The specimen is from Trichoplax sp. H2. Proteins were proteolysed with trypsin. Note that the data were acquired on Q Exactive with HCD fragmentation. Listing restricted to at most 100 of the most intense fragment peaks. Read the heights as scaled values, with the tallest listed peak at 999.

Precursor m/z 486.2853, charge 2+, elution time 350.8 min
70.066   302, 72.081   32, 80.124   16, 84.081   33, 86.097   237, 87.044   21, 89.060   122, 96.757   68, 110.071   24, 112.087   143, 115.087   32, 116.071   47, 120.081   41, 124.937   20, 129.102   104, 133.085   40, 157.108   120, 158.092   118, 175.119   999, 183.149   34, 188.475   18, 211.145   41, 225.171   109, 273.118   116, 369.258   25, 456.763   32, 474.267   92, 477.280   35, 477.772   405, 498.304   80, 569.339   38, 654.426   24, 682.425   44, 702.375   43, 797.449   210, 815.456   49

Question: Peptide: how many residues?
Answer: 8 residues long.

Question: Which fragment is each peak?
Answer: 175.119 y_1 +R; 474.267 y_4 +ALD; 702.375 y_6 +VE; 815.456 y_7 +L; 369.258 b_3 +RLV; 498.304 b_4 +E; 569.339 b_5 +A; 682.425 b_6 +L; 797.449 b_7 +D; 157.108 y_1-H2O; 158.092 y_1-NH3; 273.118 y_2-NH3; 654.426 a_6; 477.280 prec-H2O++; 477.772 prec-NH3++; 72.081 immonium V; 86.097 immonium L/I; 112.087 immonium R-NH3

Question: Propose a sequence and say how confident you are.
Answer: RLVEALDR - high

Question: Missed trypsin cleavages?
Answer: 1 missed, following R1.

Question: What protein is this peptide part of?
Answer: MAGUK p55 subfamily member 2 (TRIADDRAFT_63748, B3RRY4, Trichoplax adhaerens), residues 120 to 127.